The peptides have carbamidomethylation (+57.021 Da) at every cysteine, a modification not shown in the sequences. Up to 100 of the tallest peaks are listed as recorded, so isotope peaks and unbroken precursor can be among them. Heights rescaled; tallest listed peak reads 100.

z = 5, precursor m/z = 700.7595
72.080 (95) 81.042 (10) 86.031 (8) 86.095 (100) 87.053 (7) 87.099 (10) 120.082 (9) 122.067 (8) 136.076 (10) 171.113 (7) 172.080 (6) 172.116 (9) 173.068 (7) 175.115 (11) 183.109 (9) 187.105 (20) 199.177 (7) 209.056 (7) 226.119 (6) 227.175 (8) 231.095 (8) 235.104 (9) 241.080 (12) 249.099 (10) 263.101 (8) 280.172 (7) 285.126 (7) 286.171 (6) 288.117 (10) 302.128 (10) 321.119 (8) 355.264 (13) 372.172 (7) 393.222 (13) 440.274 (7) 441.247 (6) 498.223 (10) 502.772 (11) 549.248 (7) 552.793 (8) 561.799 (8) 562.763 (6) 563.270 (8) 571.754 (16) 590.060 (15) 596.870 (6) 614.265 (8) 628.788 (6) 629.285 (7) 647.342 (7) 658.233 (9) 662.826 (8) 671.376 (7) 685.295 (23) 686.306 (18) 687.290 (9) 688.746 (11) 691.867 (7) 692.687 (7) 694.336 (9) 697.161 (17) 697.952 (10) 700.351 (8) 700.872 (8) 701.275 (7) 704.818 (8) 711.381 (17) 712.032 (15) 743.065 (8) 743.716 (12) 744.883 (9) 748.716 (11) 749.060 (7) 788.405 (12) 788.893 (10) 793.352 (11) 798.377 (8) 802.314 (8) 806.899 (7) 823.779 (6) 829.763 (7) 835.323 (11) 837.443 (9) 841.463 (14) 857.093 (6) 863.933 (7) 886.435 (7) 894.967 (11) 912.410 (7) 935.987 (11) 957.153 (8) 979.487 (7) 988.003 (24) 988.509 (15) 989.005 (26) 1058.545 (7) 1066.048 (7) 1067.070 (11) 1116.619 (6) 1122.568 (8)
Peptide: HEEFAALNTEILGVSVDSVFSHLAWVQTDRK selected as M+1 (moderate, 75%) or HEEFAALN[+0.9840]TEILGVSVDSVFSHLAWVQTDRK (very weak, 5%)
A deamidated peptide is hard to tell from a heavier isotope of the unmodified one.
Precursor neutral mass: 3498.761 Da (M+1 peak)
Labelled peaks for the first candidate: imm V (72.08); imm L/I (86.10); imm L/I M+1 (87.10); imm F (120.08); b2-H2O (249.10); b9-H2O++ (498.22); b10-H2O++ (562.76); b10-H2O++ M+1 (563.27); b10++ (571.75); b5 (614.27); y5 (647.34); b6 (685.30); precursor-NH3^5 (697.16); y20+++ (748.72); b7 (798.38); y14++ (837.44); y15-NH3++ (886.44); y15++ (894.97); b8 (912.41); y16-NH3++ (935.99); y17-NH3++ (979.49); y17++ (988.00); y17++ M+1 (988.51); y17++ M+2 (989.01); y19++ (1066.05); y9 (1116.62); y20++ (1122.57)

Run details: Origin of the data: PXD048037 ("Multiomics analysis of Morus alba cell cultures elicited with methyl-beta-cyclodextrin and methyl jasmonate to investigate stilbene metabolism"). The sample originates from Morus alba. Recorded for this sample: material: suspension culture cells; extract: total protein, phenol extraction, tryptic digest; treatment: control (unelicited); time: 72 h. The enzyme used for digestion was trypsin. Fragmentation was carried out by CID, with 6550 iFunnel Q-TOF LC/MS as the instrument.